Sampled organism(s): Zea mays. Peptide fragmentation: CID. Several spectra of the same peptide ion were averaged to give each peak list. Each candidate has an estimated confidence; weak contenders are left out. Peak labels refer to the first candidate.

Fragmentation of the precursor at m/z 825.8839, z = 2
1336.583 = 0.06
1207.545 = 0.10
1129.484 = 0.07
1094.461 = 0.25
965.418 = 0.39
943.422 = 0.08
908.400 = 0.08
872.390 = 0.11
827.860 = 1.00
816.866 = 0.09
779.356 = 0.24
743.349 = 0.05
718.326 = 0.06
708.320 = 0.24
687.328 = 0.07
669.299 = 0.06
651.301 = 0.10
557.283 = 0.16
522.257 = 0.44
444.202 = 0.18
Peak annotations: 522.257 (y4), 651.301 (y5), 708.320 (y6), 779.356 (y7), 908.400 (y8), 965.418 (y9), 1094.461 (y10), 1207.545 (y11), 1336.583 (y12), 718.326 (y13++), 444.202 (b4), 557.283 (b5), 743.349 (b7), 872.390 (b8), 943.422 (b9), 1129.484 (b11), 669.299 (b6-NH3), 816.866 (p-H2O++)
Best candidate: TNVELEGEAGEPSYR
Probability correct: 0.99
Molecular formula: C69H107N19O28
Calculated mass: 1649.7533 Da
Explained intensity: 72%